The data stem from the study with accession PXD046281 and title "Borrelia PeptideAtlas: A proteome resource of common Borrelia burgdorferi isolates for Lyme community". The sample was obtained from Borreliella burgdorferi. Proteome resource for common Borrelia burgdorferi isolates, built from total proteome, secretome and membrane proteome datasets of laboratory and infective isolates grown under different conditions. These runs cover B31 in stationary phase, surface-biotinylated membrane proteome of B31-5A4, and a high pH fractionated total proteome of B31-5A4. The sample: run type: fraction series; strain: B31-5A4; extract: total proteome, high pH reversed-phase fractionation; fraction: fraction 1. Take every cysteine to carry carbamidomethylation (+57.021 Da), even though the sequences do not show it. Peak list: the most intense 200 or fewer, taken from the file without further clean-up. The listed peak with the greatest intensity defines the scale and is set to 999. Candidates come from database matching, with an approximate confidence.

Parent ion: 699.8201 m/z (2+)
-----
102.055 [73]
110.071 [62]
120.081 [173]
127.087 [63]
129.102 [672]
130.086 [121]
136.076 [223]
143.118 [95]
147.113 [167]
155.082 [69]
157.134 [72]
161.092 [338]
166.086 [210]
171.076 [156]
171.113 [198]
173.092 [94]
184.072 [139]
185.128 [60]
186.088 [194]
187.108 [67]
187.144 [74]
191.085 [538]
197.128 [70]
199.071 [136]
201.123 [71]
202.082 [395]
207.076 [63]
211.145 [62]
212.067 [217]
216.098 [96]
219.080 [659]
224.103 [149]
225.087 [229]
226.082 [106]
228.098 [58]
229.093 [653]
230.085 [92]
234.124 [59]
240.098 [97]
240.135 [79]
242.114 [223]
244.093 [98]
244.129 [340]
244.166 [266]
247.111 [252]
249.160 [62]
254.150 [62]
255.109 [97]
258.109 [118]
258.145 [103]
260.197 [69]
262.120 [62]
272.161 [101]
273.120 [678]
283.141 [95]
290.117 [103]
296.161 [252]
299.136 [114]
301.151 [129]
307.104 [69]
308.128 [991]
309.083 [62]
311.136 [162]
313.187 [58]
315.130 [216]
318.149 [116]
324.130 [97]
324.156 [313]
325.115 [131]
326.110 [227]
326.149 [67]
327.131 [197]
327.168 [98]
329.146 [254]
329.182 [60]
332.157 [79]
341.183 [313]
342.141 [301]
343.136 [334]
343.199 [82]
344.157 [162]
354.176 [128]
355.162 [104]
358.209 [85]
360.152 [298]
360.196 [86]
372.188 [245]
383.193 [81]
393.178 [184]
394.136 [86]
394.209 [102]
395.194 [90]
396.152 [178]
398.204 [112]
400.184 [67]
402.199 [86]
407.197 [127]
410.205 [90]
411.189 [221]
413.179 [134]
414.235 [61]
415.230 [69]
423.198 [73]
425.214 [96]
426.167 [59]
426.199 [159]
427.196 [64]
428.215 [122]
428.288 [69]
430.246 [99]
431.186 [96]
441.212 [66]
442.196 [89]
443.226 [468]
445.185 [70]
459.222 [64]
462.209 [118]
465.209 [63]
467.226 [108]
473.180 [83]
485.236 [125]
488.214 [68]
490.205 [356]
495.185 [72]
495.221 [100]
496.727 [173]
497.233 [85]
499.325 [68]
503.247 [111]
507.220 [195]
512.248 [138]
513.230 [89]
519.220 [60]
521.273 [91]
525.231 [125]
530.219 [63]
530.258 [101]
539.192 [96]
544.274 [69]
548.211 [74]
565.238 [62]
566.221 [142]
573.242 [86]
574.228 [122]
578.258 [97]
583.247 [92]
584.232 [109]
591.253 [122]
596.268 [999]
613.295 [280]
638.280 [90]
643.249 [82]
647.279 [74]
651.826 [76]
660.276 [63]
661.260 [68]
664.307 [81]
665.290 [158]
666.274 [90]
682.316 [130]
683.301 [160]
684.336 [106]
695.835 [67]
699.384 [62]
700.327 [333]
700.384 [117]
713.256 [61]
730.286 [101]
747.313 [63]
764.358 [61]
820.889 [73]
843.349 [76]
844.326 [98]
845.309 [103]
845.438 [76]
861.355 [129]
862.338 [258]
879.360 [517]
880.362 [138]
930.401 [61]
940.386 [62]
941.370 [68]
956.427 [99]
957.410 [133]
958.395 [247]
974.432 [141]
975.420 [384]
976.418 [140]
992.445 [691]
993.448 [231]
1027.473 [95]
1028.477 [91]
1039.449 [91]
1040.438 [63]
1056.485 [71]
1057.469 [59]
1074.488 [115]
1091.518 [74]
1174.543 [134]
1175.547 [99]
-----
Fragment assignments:
161.092  y2
308.128  y3
407.197  y4
229.093  b2
343.136  b3
490.205  b4
591.253  b5
879.360  b8
992.445  b9
1091.518  b10
244.129  y3-64
290.117  y3-18
343.199  y4-64
845.438  y9-64
212.067  b2-17
326.110  b3-17
473.180  b4-17
573.242  b5-18
574.228  b5-17
660.276  b6-18
661.260  b6-17
747.313  b7-18
861.355  b8-18
862.338  b8-17
974.432  b9-18
975.420  b9-17
1074.488  b10-17
1174.543  b11-64
462.209  a4
318.149  int VM(+15.99)A
360.196  int LVM(+15.99)
402.199  int SSNL
414.235  int SNLV
120.081  imm. F
880.362  b8 13C
976.418  b9-17 13C
993.448  b9 13C
1175.547  b11-64 13C
Plausible peptides: {"NNNFTSSNLVM(+15.99)AA": "very strong, 99%"}
Calculated monoisotopic mass: 1397.6245 Da
Bonds covered: 8 of 12
Measured neutral mass: 1397.626 Da
Order not shown by the fragments: S6-N8